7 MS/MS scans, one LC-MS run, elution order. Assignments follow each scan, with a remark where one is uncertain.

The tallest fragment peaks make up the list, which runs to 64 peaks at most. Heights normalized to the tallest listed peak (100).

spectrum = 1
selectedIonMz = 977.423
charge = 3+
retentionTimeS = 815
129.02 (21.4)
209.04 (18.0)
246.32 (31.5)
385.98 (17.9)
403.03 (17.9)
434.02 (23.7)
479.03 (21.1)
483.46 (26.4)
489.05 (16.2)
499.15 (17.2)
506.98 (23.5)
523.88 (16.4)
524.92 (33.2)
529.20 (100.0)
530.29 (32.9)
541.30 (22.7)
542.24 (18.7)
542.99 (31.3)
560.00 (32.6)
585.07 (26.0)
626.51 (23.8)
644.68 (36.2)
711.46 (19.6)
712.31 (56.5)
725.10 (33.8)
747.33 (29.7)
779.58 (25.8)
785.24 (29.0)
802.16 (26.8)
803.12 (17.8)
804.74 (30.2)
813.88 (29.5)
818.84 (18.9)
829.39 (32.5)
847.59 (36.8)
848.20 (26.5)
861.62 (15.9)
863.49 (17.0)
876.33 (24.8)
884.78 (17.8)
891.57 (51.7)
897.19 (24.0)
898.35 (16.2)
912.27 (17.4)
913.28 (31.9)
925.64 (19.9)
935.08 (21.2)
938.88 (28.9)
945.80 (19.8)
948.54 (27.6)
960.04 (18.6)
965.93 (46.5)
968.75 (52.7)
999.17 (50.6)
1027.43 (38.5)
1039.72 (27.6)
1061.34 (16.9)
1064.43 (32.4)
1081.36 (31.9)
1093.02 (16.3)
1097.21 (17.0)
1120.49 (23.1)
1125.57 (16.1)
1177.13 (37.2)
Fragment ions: nothing assigned
Ranked matches: unassigned

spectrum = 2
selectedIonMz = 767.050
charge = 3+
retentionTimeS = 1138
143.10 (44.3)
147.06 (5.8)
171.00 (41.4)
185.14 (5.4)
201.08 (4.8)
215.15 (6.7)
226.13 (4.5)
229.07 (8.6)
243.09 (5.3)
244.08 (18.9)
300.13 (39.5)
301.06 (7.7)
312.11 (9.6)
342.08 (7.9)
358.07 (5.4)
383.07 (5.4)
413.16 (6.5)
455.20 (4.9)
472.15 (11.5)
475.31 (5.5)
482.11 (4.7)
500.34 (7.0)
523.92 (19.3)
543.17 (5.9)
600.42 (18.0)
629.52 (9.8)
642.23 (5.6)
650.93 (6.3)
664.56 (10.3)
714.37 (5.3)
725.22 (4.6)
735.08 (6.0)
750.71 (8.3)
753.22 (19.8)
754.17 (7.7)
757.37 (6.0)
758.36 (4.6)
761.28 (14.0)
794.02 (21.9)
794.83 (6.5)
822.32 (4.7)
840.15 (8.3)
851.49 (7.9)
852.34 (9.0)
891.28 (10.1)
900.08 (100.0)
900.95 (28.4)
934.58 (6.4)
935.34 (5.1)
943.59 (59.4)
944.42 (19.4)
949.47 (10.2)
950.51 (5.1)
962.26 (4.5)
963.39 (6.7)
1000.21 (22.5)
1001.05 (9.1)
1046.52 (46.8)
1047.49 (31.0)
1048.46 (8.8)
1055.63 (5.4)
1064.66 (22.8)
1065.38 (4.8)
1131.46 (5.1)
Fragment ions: nothing assigned
Ranked matches: unidentified

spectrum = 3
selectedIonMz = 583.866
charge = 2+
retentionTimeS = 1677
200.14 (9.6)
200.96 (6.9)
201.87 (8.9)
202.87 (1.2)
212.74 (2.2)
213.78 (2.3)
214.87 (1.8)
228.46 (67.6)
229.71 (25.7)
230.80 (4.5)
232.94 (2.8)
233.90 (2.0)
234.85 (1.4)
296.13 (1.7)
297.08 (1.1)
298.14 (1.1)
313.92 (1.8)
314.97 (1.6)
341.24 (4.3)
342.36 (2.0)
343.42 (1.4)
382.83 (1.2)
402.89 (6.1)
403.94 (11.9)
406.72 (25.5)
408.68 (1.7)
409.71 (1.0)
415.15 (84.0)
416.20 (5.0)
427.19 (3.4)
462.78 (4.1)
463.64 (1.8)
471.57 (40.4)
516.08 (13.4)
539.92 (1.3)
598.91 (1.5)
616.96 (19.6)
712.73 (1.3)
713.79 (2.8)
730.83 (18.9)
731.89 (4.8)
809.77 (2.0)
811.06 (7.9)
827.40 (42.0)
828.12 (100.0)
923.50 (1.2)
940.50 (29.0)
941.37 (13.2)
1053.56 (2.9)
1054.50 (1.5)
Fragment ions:
| m/z | ion |
|---|---|
| 1053.56 | y(9) |
| 427.19 | b(4) |
| 809.77 | b(7) +LLR |
| 341.24 | y(3)-NH3 |
| 1054.50 | y(9) M+1 |
Ranked matches:
1) LAELLLRNPK, probability 0.65
2) LLLPNTLGLGR, probability 0.10

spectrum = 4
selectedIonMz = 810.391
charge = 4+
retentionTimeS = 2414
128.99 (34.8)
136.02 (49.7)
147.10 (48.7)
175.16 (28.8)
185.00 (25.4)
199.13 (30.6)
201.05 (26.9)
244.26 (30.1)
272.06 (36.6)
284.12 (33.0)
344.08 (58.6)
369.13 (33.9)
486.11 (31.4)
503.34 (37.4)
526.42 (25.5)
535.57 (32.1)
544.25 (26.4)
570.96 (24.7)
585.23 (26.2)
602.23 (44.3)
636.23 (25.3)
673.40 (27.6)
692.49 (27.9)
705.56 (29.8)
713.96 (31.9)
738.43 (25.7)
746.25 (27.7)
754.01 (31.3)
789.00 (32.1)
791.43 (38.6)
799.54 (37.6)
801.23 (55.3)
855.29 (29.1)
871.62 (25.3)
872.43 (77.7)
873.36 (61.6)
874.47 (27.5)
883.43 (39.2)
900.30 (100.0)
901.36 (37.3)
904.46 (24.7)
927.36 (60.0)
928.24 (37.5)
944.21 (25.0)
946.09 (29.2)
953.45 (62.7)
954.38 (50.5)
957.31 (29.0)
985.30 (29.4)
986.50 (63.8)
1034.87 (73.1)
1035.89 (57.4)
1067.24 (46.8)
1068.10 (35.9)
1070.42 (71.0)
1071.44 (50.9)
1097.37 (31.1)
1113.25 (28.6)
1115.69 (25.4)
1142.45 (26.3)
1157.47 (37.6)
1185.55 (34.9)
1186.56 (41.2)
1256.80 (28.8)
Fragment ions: nothing assigned
Ranked matches: unknown

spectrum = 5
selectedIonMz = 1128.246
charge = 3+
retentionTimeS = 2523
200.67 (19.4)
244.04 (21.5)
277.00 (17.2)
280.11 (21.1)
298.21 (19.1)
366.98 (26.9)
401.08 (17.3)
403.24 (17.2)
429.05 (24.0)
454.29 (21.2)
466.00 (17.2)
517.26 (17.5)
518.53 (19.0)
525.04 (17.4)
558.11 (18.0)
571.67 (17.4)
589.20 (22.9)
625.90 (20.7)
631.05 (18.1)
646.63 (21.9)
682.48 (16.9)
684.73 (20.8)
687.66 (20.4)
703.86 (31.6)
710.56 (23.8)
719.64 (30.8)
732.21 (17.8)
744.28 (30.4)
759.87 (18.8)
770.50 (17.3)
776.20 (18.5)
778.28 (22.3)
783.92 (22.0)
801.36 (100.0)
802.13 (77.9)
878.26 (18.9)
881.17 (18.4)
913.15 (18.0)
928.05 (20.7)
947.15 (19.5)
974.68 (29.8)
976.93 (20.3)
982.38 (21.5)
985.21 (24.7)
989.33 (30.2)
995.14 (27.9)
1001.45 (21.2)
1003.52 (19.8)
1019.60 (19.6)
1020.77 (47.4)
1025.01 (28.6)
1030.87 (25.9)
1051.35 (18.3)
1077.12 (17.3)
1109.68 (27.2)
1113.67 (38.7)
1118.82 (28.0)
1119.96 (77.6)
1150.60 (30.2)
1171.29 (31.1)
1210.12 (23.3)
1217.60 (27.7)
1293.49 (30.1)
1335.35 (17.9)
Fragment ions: nothing assigned
Ranked matches: unknown

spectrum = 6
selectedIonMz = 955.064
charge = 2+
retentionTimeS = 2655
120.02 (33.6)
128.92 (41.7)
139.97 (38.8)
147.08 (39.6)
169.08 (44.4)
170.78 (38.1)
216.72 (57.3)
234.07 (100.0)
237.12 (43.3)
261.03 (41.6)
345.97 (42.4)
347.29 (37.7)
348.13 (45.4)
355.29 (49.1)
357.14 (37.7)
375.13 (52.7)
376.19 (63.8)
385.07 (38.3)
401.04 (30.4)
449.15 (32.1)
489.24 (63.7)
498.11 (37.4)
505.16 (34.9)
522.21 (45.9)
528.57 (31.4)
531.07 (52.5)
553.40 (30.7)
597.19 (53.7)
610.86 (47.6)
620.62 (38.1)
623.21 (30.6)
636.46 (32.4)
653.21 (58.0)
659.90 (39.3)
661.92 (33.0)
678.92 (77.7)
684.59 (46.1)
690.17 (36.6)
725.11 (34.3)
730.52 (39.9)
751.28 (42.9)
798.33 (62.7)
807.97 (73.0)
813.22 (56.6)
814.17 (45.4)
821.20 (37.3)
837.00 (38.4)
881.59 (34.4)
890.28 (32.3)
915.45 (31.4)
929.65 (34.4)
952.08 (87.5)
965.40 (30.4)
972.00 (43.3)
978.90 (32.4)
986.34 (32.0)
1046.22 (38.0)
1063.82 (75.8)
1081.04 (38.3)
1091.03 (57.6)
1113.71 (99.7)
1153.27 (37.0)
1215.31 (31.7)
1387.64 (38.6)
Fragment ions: nothing assigned
Ranked matches: none found

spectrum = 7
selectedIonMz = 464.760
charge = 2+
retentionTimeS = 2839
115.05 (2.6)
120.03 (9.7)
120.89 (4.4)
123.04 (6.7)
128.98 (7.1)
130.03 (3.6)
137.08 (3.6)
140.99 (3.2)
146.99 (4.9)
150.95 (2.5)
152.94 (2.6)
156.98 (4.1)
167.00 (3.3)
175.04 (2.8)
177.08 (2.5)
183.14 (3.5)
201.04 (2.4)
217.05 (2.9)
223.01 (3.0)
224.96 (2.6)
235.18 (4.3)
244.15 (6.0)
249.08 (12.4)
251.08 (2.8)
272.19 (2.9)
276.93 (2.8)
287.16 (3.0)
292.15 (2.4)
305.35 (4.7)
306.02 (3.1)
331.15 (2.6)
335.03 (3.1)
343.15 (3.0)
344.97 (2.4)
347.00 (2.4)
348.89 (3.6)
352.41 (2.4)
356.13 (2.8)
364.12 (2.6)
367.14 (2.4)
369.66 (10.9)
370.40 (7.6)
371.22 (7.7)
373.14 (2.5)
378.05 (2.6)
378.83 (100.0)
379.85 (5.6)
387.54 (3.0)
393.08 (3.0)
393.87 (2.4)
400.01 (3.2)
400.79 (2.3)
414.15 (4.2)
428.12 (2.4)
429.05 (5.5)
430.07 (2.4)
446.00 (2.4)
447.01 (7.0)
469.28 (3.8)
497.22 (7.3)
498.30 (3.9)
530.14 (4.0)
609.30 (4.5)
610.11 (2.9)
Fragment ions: nothing assigned
Ranked matches: unassigned

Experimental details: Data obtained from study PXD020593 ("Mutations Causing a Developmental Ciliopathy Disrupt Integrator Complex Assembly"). Organisms in this study: Drosophila melanogaster and Homo sapiens. Recorded for this sample: strain: S2. Peptides were generated by digestion with trypsin. Spectrometer: Orbitrap Fusion. MS2 resolution: low (0.5 m/z tolerance).